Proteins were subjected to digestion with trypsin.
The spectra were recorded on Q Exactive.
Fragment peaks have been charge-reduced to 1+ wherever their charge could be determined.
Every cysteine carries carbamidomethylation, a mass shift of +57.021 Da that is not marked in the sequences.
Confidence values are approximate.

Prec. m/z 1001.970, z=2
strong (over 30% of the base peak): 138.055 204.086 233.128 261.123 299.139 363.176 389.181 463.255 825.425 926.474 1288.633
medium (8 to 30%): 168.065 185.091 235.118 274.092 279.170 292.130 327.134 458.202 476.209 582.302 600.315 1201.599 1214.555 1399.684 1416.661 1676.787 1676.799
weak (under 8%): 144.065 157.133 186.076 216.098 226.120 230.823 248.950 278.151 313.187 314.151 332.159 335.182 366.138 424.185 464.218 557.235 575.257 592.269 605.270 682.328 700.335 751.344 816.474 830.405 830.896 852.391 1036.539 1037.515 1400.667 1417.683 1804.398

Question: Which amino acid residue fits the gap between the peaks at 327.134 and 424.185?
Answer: A gap of 97.051 fits proline (P), residue mass 97.053.

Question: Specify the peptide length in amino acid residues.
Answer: Residues: 16.

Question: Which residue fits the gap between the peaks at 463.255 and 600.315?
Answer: The peaks are 137.060 apart, matching histidine (H) with residue mass 137.059.

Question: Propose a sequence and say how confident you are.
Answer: YYPYQSFQTPQHPSFL
Match confidence: 0.99

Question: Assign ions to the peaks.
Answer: 185.091 = int(PS), 216.098 = int(QS), 226.120 = int(PQ), 233.128 = int(YP-CO), 235.118 = int(HP), 261.123 = int(YP), 279.170 = y2, 292.130 = int(YQ), 299.139 = a2, 314.151 = int(PSF-H2O), 327.134 = b2, 332.159 = int(PSF), 363.176 = int(PQH), 389.181 = int(PYQ), 424.185 = b3, 463.255 = y4, 582.302 = y5-H2O, 600.315 = y5, 700.335 = y12-NH3²⁺, 751.344 = int(PYQSFQ), 825.425 = y7, 926.474 = y8, 1037.515 = y9-NH3, 1201.599 = y10, 1288.633 = y11, 1676.799 = y14